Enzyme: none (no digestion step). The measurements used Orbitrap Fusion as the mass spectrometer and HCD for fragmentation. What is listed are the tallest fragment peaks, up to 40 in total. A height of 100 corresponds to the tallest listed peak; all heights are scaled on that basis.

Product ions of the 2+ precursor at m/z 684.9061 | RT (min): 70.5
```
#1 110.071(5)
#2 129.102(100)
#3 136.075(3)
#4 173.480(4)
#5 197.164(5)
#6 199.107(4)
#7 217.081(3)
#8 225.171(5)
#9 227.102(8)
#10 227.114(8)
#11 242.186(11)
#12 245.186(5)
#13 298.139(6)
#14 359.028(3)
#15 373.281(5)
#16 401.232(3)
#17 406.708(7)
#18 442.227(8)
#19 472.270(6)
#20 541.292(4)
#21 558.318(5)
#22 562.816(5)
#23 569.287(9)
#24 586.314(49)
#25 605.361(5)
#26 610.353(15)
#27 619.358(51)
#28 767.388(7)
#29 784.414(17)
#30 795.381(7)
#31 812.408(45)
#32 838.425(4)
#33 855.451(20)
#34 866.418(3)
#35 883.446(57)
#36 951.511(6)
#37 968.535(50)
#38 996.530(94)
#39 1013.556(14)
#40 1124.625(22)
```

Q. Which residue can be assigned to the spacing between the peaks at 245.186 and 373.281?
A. The peaks are 128.095 apart, matching lysine (K) with residue mass 128.095.

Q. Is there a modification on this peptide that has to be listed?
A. No, nothing to report.

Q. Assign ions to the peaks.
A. [(245.19, "y2 +IL"), (373.28, "y3 +K"), (401.23, "b3 +RLM"), (472.27, "b4 +A"), (586.31, "b5 +N"), (812.41, "b7 +PE"), (406.71, "b7^2"), (883.45, "b8 +A"), (442.23, "b8^2"), (996.53, "b9 +L"), (1124.63, "b10 +K"), (562.82, "b10^2"), (619.36, "b11^2 +I"), (569.29, "b5-17"), (795.38, "b7-17"), (866.42, "b8-17"), (610.35, "b11-18^2"), (558.32, "a5"), (784.41, "a7"), (855.45, "a8"), (968.54, "a9"), (199.11, "internal PE-28"), (227.10, "internal PE"), (242.19, "internal LK"), (298.14, "internal PEA")]

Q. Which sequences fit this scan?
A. RLMANPEALKIL (almost certain)

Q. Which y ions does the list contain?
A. y2 and y3.

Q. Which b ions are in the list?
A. b3, b4, b5, b7, b8, b9, b10 and b11.

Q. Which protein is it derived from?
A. Guanylate-binding protein 1 (GBP1, P32455), residues 20 to 31.

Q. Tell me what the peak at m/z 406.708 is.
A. The signal at m/z 406.708 corresponds to b7^2, namely the first 7 residues (RLMANPE), charge 2+.